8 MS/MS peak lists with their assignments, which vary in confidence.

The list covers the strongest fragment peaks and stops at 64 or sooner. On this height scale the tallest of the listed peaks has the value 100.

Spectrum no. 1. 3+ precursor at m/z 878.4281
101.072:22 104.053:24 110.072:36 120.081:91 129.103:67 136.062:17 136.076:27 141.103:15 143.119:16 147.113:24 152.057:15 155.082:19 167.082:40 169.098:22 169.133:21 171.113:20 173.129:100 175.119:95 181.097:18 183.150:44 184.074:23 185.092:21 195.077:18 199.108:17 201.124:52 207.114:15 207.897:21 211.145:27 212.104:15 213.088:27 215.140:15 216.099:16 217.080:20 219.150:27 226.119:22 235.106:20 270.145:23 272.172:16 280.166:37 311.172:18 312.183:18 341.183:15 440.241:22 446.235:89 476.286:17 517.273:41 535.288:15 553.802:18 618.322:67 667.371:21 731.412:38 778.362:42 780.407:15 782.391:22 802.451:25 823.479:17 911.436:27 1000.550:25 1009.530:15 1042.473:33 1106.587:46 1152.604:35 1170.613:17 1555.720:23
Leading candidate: FSIDTSVSAVTSAVTS[+79.9663]PTALTAPSSR
Certainty: 80%
Next best: FSIDTSVSAVTSAVT[+79.9663]SPTALTAPSSR (5%); none of these (15%)
Annotation, taking the likeliest candidate: 175.119 (y1), 446.235 (y4), 517.273 (y5), 618.322 (y6), 731.412 (y7), 802.451 (y8), 1000.550 (y10), 235.106 (b2), 535.288 (y11-H3PO4 2+), 1170.613 (y12-H3PO4), 207.114 (a2), 270.145 (int. PTA), 120.081 (immonium F)

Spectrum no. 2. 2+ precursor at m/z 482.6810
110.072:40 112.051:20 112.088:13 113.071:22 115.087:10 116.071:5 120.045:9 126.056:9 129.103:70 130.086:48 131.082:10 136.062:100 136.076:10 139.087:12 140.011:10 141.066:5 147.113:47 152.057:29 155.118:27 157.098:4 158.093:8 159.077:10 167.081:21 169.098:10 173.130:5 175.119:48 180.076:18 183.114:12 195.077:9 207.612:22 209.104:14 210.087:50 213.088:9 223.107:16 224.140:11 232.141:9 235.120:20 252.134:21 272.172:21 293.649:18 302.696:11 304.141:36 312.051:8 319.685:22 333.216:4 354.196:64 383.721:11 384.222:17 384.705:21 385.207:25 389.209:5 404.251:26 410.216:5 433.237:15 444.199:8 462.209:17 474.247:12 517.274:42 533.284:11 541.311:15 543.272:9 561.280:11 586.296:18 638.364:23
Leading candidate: S[+79.9663]LS[+79.9663]PTSGR
Certainty: 90%
Backbone bonds with an ion: 3 of 7
Annotation: 175.119 (y1), 232.141 (y2), 517.274 (y5), 158.093 (y1-NH3), 586.296 (y6-H3PO4), 293.649 (y6-H3PO4 2+), 183.114 (b2-H3PO4), 140.011 (a1), 112.088 (immonium R-NH3)

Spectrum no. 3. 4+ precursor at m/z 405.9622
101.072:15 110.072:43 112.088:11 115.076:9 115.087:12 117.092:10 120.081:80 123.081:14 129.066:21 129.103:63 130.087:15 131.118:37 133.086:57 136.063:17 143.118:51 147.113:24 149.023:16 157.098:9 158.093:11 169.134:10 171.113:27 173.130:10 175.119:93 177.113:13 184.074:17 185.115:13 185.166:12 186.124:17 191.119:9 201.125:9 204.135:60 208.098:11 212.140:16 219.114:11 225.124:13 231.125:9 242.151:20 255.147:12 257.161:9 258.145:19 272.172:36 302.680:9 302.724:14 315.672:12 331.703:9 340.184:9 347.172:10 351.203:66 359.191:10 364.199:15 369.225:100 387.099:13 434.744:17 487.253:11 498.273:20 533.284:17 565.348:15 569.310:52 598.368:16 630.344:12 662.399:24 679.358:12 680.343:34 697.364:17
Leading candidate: AGLSPTKHS[+79.9663]PPVPPR
Certainty: 90%
Next best: AGLS[+79.9663]PTKHSPPVPPR (5%)
Backbone bonds with an ion: 7 of 14
Annotation, taking the likeliest candidate: 175.119 (y1), 272.172 (y2), 369.225 (y3), 185.115 (y3 2+), 565.348 (y5), 662.399 (y6), 331.703 (y6 2+), 129.066 (b2), 242.151 (b3), 158.093 (y1-NH3), 255.147 (y2-NH3), 434.744 (y8-H3PO4 2+), 101.072 (a2), 258.145 (int. GLS), 110.072 (immonium H), 112.088 (immonium R-NH3)

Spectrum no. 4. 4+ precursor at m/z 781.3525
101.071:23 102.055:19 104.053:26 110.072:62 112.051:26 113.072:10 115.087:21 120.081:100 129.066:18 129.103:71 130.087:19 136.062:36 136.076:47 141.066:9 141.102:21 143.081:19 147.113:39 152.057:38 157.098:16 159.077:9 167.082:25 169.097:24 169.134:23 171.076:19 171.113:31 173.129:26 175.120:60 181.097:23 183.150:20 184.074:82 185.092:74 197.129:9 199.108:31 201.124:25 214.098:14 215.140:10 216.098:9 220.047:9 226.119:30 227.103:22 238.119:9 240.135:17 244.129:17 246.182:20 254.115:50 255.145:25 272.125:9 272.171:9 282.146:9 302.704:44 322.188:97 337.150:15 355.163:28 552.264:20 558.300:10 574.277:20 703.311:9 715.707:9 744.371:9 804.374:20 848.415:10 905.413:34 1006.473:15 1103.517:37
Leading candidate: [+42.0106]-AASTTT[+79.9663]PTATTRPFFTMNPTTTEHDFR
Certainty: 40%
Next best: [+42.0106]-AASTTTPTATTRPFFT[+79.9663]MNPTTTEHDFR (10%); [+42.0106]-AASTTTPT[+79.9663]ATTRPFFTMNPTTTEHDFR (10%); [+42.0106]-AAST[+79.9663]TTPTATTRPFFTMNPTTTEHDFR (5%); none of these (35%)
Annotation, taking the likeliest candidate: 175.120 (y1), 322.188 (y2), 574.277 (y4), 703.311 (y5), 804.374 (y6), 905.413 (y7), 1006.473 (y8), 1103.517 (y9), 552.264 (y9 2+), 185.092 (b2), 272.125 (b3), 167.082 (b2-H2O), 254.115 (b3-H2O), 355.163 (b4-H2O), 157.098 (a2), 244.129 (a3), 141.066 (int. AS-H2O), 159.077 (int. AS), 171.113 (int. PT-CO), 181.097 (int. PT-H2O), 199.108 (int. PT), 102.055 (immonium E), 104.053 (immonium M), 110.072 (immonium H), 120.081 (immonium F)

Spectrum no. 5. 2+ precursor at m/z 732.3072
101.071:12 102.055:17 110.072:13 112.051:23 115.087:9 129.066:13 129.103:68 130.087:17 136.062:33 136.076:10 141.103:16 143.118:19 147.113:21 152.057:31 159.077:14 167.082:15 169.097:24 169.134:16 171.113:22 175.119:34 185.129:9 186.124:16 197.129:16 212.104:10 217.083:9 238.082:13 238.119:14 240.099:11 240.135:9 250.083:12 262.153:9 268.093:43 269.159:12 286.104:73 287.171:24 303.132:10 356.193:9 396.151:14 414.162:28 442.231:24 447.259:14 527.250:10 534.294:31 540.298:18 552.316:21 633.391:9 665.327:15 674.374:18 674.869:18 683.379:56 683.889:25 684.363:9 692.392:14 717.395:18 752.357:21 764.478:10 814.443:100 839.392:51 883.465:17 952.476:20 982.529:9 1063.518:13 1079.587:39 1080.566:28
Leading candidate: S[+79.9663]SEQLSSMSGGSVK
Certainty: 70%
Next best: SS[+79.9663]EQLSSMSGGSVK (30%)
Annotation, taking the likeliest candidate: 147.113 (y1), 447.259 (y5), 534.294 (y6), 665.327 (y7), 752.357 (y8), 839.392 (y9), 952.476 (y10), 129.103 (y1-H2O), 130.087 (y1-NH3), 1063.518 (y11-NH3), 286.104 (b3-H3PO4), 414.162 (b4-H3PO4), 527.250 (b5-H3PO4), 101.071 (immonium Q), 102.055 (immonium E)

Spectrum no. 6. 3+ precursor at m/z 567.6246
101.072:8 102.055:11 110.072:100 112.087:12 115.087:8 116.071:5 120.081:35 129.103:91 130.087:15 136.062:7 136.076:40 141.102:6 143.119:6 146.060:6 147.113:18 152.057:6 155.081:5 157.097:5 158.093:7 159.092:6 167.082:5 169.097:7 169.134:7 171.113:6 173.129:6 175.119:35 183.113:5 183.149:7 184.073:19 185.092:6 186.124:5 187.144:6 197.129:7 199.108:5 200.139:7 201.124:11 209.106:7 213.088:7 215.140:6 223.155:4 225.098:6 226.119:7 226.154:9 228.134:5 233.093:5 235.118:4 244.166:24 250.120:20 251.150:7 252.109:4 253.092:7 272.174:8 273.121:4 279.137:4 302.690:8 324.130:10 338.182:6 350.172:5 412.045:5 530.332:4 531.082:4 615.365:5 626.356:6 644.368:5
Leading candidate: NYADHITELNSAKPK
Certainty: 90%
Backbone bonds with an ion: 4 of 14; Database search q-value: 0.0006
Annotation: 147.113 (y1), 244.166 (y2), 530.332 (y5), 644.368 (y6), 129.103 (y1-H2O), 130.087 (y1-NH3), 226.154 (y2-H2O), 626.356 (y6-H2O), 250.120 (a2), 273.121 (int. NSA), 324.130 (int. ADH), 102.055 (immonium E), 110.072 (immonium H), 136.076 (immonium Y)

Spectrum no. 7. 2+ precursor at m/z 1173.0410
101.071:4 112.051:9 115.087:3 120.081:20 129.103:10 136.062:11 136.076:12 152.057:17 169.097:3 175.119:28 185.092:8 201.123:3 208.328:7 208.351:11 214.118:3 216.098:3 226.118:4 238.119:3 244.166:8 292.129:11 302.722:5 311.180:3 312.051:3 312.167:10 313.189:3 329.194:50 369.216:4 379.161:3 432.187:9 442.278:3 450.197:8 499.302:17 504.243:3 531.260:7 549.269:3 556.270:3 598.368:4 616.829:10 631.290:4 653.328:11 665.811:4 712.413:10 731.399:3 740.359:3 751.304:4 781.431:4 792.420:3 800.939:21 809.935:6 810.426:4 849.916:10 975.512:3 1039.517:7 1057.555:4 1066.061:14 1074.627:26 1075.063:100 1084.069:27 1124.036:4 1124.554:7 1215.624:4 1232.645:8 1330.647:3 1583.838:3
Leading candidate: VTGGYAPSIAPS[+79.9663]ERS[+79.9663]NVGLPGR
Certainty: 75%
Next best: VTGGYAPS[+79.9663]IAPSERS[+79.9663]NVGLPGR (15%); none of these (10%)
Annotation, taking the likeliest candidate: 175.119 (y1), 329.194 (y3), 442.278 (y4), 499.302 (y5), 598.368 (y6), 712.413 (y7), 201.123 (b2), 549.269 (b6), 312.167 (y3-NH3), 781.431 (y8-H3PO4), 665.811 (y12-H3PO4 2+), 849.916 (y16-H3PO4 2+), 531.260 (b6-H2O), 216.098 (int. TGG), 292.129 (int. GYA), 369.216 (int. APSI), 379.161 (int. TGGY), 136.076 (immonium Y)

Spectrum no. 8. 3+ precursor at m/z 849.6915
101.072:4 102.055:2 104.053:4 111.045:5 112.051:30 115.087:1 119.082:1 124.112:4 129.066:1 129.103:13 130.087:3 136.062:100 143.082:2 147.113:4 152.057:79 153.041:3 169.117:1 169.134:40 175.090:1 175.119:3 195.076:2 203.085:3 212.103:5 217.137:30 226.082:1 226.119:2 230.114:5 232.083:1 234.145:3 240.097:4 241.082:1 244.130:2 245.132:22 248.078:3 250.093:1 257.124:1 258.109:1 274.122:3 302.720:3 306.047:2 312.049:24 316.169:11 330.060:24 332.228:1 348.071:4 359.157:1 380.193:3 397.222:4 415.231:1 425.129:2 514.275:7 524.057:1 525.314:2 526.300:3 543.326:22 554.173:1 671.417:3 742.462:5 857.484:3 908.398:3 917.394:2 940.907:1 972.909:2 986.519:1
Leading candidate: LMAATQEES[+79.9663]DEEM[+15.9949]EDAKPNGKK
Certainty: 80%
Next best: LMAAT[+79.9663]QEESDEEM[+15.9949]EDAKPNGKK (5%)
Annotation, taking the likeliest candidate: 147.113 (y1), 332.228 (y3), 543.326 (y5), 671.417 (y6), 742.462 (y7), 857.484 (y8), 986.519 (y9), 245.132 (b2), 316.169 (b3), 129.103 (y1-H2O), 130.087 (y1-NH3), 526.300 (y5-NH3), 917.394 (y16-H3PO4 2+), 217.137 (a2), 226.119 (int. AAT-H2O), 244.130 (int. AAT), 274.122 (int. MAA), 359.157 (int. TQE), 397.222 (int. KPNG), 101.072 (immonium Q), 102.055 (immonium E), 104.053 (immonium M)

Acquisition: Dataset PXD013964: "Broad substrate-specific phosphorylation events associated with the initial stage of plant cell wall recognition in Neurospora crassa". Species sampled: Neurospora crassa. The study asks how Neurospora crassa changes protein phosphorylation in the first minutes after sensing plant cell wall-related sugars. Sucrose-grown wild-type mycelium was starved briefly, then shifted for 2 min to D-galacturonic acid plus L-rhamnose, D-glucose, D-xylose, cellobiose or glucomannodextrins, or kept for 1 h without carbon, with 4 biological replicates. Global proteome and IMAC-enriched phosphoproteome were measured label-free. Digestion of the proteins employed trypsin. The experiment used Q Exactive as its mass spectrometer.